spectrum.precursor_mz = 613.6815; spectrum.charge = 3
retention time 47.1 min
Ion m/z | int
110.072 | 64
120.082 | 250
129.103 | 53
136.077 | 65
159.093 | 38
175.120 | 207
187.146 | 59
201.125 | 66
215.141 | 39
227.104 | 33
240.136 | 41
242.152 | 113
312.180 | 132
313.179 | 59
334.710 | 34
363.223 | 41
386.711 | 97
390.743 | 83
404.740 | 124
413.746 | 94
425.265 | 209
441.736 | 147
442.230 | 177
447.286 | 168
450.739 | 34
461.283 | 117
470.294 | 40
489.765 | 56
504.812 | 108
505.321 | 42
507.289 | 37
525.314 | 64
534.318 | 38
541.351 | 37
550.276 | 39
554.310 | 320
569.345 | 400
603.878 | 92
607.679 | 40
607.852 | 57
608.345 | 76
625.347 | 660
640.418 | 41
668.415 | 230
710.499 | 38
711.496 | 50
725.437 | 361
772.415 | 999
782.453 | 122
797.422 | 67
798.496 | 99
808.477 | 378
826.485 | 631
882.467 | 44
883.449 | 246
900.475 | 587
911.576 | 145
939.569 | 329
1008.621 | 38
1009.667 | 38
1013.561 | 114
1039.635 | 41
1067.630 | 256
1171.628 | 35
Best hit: RLLGEVGTLQFAELHR
Probability correct: 99%
Modifications: none; Formula: C82H135N25O23; Calculated monoisotopic mass: 1838.0163 Da; Intensity explained: 85%; Source protein: Platelet-derived growth factor receptor beta (PDGFRB, P09619); Residues: 317-332; Residues the ladder does not order: R1-E5
Assignments: 110.072 -> imm(H), 120.082 -> imm(F), 175.120 -> y1+, 187.146 -> internal TL-CO, 215.141 -> internal TL, 242.152 -> internal LQ, 312.180 -> y2+, 313.179 -> y5++, 334.710 -> b6++, 363.223 -> b7++, 386.711 -> y6++, 404.740 -> b8-H2O++, 413.746 -> b8++, 425.265 -> y3+, 441.736 -> y7-H2O++, 442.230 -> y7-NH3++, 450.739 -> y7++, 461.283 -> b9-H2O++, 507.289 -> y8++, 525.314 -> b10-H2O++, 534.318 -> b10++, 541.351 -> a5+, 554.310 -> y4+, 569.345 -> b5+, 607.679 -> precursor-H2O+++, 607.852 -> b11++, 625.347 -> y5+, 640.418 -> a6+, 668.415 -> b6+, 725.437 -> b7+, 772.415 -> y6+, 808.477 -> b8-H2O+, 826.485 -> b8+, 882.467 -> y7-H2O+, 883.449 -> y7-NH3+, 900.475 -> y7+, 911.576 -> a9+, 939.569 -> b9+, 1013.561 -> y8+, 1039.635 -> a10+, 1067.630 -> b10+, 1171.628 -> y10+

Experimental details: The sample was prepared from Homo sapiens. Fragmentation = HCD.